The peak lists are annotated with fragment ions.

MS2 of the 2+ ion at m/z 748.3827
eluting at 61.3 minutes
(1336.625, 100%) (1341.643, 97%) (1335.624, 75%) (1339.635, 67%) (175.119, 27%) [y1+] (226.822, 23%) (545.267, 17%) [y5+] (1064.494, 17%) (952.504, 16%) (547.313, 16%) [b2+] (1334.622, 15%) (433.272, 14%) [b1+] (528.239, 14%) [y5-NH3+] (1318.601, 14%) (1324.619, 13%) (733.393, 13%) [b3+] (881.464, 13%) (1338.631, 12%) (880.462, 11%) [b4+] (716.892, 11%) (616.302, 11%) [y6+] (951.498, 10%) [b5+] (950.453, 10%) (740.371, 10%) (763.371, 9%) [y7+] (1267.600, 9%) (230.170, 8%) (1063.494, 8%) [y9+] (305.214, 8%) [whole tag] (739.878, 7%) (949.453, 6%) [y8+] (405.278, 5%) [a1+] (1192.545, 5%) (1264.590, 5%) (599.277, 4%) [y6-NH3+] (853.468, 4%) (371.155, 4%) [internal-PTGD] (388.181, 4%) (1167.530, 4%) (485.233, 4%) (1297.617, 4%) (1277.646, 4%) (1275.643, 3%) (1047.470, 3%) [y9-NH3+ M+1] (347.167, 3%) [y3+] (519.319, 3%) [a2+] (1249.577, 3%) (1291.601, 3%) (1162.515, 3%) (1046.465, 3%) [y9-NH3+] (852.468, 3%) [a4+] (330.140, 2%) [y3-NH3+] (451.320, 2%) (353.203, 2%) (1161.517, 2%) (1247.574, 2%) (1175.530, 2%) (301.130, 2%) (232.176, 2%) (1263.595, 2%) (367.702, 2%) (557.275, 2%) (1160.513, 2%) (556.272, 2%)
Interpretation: (+304.21)-QNWFAPTGDR, 99%
PTMs: a TMTpro tag on the N-terminus; Molecular formula: C61[13C]7H99N17[15N]2O19; Theoretical neutral mass: 1494.7540 Da; Backbone bonds with an ion: 7 of 9; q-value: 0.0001; Species: Bdellovibrio bacteriovorus; Residues whose order the peaks leave open: P6-T7, G8-D9

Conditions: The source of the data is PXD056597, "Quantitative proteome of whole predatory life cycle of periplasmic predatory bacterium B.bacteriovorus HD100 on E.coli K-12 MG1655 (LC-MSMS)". The sample analysed here came from Bdellovibrio bacteriovorus HD100. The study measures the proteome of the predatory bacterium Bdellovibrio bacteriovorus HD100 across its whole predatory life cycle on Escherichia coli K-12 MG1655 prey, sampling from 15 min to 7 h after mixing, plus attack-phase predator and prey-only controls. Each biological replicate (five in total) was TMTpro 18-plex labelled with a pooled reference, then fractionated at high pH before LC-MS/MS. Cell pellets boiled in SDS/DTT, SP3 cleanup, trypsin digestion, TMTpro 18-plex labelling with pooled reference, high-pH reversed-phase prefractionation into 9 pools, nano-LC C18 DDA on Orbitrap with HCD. Recorded for this sample: strain: HD100 and K-12 MG1655; material: cell pellet; genotype: wild type; medium: Ca/HEPES buffer. Protease: trypsin. The instrument used was Orbitrap Fusion Lumos.